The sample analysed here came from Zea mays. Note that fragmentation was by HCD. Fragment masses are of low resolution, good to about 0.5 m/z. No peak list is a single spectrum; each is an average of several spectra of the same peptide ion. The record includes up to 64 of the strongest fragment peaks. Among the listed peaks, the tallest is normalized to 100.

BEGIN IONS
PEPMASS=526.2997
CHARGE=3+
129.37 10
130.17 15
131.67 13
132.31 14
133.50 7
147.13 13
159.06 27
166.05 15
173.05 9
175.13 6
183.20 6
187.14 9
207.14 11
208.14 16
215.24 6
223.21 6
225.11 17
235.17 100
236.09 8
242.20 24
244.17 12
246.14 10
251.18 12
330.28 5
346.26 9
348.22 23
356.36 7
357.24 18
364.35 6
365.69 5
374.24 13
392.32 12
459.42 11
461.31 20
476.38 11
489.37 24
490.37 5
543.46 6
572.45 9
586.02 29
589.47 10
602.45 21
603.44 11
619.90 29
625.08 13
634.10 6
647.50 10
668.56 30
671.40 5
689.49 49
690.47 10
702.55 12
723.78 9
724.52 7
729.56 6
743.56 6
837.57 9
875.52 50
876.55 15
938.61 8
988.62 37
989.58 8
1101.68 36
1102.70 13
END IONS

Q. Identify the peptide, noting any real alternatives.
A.
- LQPHLLWSLDQVK, probability 99%

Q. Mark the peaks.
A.
130.17,y1-17
147.13,y1
159.06,imm. W
242.20,b2
246.14,y2
356.36,y3-18
357.24,y3-17
374.24,y3
476.38,b4
489.37,y4
490.37,y4 iso1
572.45,b5-17
589.47,b5
602.45,y5
619.90,y10^2+
668.56,y11^2+
671.40,y6-18
689.49,y6
690.47,y6 iso1
702.55,b6
875.52,y7
876.55,y7 iso1
988.62,y8
989.58,y8 iso1
1101.68,y9
1102.70,y9 iso1

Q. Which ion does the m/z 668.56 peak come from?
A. It is y11^2+ at m/z 668.56: the last 11 residues (PHLLWSLDQVK), charge 2+.

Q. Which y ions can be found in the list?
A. y1, y2, y3, y4, y5, y6, y7, y8, y9, y10 and y11.

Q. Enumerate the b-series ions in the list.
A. b2, b4, b5 and b6.